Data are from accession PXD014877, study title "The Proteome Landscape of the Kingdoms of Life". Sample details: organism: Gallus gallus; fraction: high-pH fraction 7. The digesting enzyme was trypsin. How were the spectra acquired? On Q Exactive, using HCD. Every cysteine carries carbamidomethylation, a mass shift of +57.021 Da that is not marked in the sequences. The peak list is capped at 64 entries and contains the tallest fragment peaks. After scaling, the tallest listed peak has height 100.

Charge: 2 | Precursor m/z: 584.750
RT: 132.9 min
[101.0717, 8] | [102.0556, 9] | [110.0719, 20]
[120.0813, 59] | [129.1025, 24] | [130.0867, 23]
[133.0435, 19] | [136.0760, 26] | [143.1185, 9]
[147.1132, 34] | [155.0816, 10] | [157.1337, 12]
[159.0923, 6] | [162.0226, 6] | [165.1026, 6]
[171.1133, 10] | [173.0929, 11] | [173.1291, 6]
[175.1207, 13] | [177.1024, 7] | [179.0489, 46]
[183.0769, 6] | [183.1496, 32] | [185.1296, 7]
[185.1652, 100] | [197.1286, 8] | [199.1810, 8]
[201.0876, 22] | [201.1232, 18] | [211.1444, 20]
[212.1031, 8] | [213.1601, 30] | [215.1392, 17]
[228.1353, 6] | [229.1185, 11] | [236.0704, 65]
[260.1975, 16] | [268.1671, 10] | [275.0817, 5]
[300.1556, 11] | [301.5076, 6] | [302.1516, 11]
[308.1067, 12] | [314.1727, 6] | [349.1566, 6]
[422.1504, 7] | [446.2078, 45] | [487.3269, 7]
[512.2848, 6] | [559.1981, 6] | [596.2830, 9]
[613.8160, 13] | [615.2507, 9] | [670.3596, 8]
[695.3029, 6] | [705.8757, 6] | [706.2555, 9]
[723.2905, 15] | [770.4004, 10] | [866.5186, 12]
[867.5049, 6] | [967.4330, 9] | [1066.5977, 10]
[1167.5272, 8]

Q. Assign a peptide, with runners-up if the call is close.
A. FCNPGFPIGC [confident, 99%]

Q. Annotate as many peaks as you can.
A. y1 = 179.0489 | y2 = 236.0704 | y3 = 349.1566 | y4 = 446.2078 | b2 = 308.1067 | b3 = 422.1504 | b6 = 723.2905 | b5-NH3 = 559.1981 | a6 = 695.3029 | int(PIG) = 268.1671 | int(PGF) = 302.1516 | int(PGFPI) = 512.2848 | F immonium = 120.0813 | C(cam) immonium = 133.0435